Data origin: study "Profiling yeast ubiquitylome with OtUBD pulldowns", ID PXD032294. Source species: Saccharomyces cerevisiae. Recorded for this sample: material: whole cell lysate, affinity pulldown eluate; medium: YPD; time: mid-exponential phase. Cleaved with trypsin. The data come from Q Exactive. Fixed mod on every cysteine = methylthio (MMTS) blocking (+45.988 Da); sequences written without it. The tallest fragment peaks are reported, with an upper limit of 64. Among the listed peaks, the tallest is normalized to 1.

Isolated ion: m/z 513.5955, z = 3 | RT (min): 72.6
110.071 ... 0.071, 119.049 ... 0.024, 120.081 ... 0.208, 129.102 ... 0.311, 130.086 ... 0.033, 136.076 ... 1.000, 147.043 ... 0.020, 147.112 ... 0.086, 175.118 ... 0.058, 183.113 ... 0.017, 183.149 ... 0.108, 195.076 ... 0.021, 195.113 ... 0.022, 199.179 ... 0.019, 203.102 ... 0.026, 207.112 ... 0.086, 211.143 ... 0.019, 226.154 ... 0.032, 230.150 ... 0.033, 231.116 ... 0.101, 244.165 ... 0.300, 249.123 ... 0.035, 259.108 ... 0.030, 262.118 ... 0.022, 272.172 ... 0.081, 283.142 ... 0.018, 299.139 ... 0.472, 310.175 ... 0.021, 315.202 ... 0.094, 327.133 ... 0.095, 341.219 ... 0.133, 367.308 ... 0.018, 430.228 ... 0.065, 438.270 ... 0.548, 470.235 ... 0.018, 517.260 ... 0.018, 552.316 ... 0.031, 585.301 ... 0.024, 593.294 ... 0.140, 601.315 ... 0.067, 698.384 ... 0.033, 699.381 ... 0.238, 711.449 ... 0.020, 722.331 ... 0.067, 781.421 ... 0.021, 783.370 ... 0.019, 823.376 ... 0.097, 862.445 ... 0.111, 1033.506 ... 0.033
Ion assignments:
147.112 → y1 +K
244.165 → y2 +P
315.202 → y3 +A
430.228 → y4 +D
593.294 → y5 +Y
722.331 → y6 +E
823.376 → y7 +T
1033.506 → y9 +PI
517.260 → y9^2
129.102 → y1-18
130.086 → y1-17
226.154 → y2-18
259.108 → b2-18
585.301 → b5-18
698.384 → b6-18
249.123 → a2
183.149 → int. PI-28
211.143 → int. PI
230.150 → int. TK
120.081 → imm(F)
136.076 → imm(Y)
Call: EFTKPITEYDAPK
Match confidence: near certain
Other contenders: none
Modifications: none; Molecular formula: C71H107N15O23; Theoretical neutral mass: 1537.7664 Da; Precursor mass error: -1.1 ppm; Bonds covered: 8 of 12; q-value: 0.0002; From protein: Regulator of Ty1 transposition protein 107 (RTT107, P38850); Species: Saccharomyces cerevisiae; Precursor neutral mass: 1537.765 Da; Order not fixed by the main ion series: E1-K4, P5-I6